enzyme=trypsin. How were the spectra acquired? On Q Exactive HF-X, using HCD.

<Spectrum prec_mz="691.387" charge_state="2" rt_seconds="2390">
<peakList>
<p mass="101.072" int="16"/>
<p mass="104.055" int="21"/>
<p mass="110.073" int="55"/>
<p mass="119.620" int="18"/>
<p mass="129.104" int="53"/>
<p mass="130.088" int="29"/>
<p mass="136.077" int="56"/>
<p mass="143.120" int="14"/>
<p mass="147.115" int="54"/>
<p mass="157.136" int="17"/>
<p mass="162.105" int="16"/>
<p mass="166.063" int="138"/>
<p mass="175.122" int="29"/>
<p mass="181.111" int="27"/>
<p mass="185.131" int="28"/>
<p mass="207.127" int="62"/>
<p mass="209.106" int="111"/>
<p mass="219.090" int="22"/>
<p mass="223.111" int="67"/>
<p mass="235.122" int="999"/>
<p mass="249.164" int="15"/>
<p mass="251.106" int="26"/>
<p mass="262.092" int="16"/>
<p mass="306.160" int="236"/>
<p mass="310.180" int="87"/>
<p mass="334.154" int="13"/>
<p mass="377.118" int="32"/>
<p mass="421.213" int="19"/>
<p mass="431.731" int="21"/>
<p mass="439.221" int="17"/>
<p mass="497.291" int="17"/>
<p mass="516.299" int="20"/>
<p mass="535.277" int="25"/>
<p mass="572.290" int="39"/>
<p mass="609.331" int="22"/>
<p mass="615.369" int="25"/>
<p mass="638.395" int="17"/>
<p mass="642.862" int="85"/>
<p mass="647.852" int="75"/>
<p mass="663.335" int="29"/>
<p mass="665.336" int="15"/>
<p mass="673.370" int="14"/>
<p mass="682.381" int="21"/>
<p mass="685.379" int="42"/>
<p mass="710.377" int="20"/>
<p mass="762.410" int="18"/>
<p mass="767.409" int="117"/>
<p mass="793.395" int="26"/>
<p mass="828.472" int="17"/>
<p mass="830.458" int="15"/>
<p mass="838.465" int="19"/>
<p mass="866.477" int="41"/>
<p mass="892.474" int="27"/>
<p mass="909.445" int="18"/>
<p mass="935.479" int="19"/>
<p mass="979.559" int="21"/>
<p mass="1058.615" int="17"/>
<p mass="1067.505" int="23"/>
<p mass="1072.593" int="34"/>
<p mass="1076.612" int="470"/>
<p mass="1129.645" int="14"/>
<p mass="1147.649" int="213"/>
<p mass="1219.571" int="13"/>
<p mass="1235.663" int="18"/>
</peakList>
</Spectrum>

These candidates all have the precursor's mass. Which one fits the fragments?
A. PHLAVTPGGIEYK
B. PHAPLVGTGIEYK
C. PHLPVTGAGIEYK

PHAPLVGTGIEYK, option B. The counts of b and y ions that match are 10 for A, 18 for B and 10 for C.

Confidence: very high
Marked peaks:
110.073 H immonium
129.104 y1-H2O
130.088 y1-NH3
136.077 Y immonium
147.115 y1
181.111 int(HA-CO)
207.127 a2
209.106 int(HA)
235.122 b2
306.160 b3
310.180 y2
421.213 y3-H2O
439.221 y3
516.299 b5
609.331 y5
615.369 b6
642.862 y12^2+
682.381 precursor-H2O^2+
710.377 y6
767.409 y7
830.458 b9
866.477 y8
979.559 y9
1072.593 b11
1076.612 y10
1129.645 y11-H2O
1147.649 y11
1235.663 b12